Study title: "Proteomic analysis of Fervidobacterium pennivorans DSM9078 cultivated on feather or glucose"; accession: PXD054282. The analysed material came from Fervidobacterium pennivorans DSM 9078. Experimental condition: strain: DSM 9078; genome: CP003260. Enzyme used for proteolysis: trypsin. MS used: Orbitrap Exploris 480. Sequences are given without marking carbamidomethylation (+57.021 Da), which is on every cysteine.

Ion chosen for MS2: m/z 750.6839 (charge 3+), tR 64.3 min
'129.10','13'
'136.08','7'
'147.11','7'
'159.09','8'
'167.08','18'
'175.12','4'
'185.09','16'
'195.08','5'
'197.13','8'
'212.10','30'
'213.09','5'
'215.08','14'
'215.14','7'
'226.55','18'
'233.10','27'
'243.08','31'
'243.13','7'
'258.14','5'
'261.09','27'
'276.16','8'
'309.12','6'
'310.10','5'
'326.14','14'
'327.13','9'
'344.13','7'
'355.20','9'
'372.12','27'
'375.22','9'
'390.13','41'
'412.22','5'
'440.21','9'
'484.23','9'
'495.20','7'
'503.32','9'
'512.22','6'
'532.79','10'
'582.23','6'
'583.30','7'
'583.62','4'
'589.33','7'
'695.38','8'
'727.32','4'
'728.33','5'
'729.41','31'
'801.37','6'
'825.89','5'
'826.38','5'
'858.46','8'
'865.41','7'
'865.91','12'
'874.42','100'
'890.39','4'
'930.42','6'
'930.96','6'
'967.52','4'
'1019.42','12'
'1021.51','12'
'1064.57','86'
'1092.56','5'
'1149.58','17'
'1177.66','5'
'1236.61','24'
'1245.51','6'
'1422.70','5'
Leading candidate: EMEIPGGNWSGAYEPEKVEK (confidence 0.99)
Mods: none | Formula: C99H148N24O34S | Theoretical neutral mass: 2249.0310 Da | Error: -0.5 ppm | Explained intensity: 60% | Backbone bonds with an ion: 15 of 19 | Taxon: Fervidobacterium pennivorans | Observed mass: 2249.030 Da | Order taken from the database: E1-M2, G6-N8, P15-E16
Annotation:
874.42 y16^2+
390.13 b3
729.41 y6
243.08 b2-H2O
212.10 internal-PGG
233.10 a2
261.09 b2
372.12 b3-H2O
1236.61 y11
1149.58 y10
326.14 internal-PGGN
129.10 y1-H2O
865.91 y16-H2O^2+ isotope
1021.51 y8
355.20 internal-PEK
375.22 y3
503.32 y4
159.09 Imm-W
858.46 y7
276.16 y2
136.08 Imm-Y
865.41 y16-H2O^2+
147.11 y1
930.96 y17^2+
512.22 internal-PGGNW
258.14 y2-H2O
1422.70 y12
825.89 y15^2+
1092.56 y9